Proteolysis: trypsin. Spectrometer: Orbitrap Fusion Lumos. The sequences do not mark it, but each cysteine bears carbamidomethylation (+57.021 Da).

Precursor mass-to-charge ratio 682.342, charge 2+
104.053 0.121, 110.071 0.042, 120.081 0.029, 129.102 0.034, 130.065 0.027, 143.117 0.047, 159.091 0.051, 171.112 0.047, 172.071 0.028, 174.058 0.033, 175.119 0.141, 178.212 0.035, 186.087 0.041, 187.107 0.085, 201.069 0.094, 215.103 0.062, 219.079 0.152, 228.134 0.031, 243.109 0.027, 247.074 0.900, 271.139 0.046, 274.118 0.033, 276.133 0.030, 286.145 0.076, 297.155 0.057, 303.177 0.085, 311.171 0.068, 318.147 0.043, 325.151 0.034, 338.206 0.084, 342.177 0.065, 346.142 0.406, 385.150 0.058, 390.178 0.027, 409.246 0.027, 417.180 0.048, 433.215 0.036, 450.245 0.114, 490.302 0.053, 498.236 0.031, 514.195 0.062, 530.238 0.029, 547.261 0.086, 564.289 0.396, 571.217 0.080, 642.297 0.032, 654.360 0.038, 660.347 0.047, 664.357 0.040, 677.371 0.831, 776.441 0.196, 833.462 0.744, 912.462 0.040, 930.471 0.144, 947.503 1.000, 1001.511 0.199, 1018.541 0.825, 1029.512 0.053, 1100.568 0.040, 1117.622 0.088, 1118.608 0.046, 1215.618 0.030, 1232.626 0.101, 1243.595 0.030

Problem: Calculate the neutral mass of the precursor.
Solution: 1362.669 Da, from (m/z − 1.00728) × 2.

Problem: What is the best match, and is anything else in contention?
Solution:
1) MDVANGVINFQR (99%)

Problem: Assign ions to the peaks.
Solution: {"y8": 947.503, "b2": 247.074, "y5": 677.371, "y9": 1018.541, "y7": 833.462, "b3": 346.142, "y4": 564.289, "y9-17": 1001.511, "y6": 776.441, "a2": 219.079, "y8-17": 930.471, "y1": 175.119, "imm(M)": 104.053, "y3": 450.245, "y11": 1232.626, "y4-17": 547.261, "int. DV-28": 187.107, "y2": 303.177, "b6-17": 571.217, "int. VANG": 342.177, "int. DV": 215.103, "b5-17": 514.195, "b4": 417.180, "y5-17": 660.347, "int. VA-28": 143.117, "int. VA": 171.112, "int. NGV": 271.139, "a3": 318.147, "int. AN": 186.087, "y3-17": 433.215, "int. IN": 228.134, "int. FQ": 276.133, "y11-17": 1215.618, "imm(F)": 120.081, "int. NG": 172.071, "int. ANG": 243.109, "int. NFQ": 390.178}

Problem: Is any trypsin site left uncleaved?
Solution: No site was missed.

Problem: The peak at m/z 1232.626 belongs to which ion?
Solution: What appears at m/z 1232.626 is y11, namely the last 11 residues (DVANGVINFQR), charge 1+.